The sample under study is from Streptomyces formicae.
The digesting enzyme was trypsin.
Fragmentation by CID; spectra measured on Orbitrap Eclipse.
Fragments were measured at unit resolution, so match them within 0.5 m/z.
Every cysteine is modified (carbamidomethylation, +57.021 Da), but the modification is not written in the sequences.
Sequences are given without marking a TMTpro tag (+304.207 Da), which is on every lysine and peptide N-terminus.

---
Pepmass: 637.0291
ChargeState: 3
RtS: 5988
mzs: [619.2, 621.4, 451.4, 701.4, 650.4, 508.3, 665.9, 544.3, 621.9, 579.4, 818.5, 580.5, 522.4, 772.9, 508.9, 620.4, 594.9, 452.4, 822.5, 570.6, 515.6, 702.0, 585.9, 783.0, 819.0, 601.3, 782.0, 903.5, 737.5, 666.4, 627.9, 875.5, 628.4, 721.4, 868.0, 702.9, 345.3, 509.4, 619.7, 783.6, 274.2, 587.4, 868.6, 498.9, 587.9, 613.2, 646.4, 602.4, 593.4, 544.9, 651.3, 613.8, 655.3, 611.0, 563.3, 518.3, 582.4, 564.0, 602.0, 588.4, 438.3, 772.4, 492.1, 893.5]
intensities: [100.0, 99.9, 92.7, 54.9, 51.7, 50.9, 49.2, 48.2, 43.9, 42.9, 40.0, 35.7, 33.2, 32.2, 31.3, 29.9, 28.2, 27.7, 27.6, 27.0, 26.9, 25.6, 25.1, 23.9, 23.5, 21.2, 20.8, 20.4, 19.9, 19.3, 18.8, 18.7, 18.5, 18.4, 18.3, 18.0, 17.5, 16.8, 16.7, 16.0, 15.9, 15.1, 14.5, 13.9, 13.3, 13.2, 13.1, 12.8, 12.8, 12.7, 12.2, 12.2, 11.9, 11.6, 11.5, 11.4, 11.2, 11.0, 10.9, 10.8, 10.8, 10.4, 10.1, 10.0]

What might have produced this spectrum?
LGLGEELATAAAYAVR (0.99)

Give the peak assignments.
274.2 y(2), 345.3 y(3), 508.3 y(4), 544.3 b(8)^2, 579.4 y(5), 594.9 b(9)^2, 621.4 b(10)-H2O^2, 650.4 y(6), 651.3 y(6) isotope, 665.9 b(11)^2, 701.4 b(12)^2, 721.4 y(7), 783.0 b(13)^2, 818.5 b(14)^2, 822.5 y(8), 868.0 b(15)^2, 893.5 y(9), 903.5 b(6)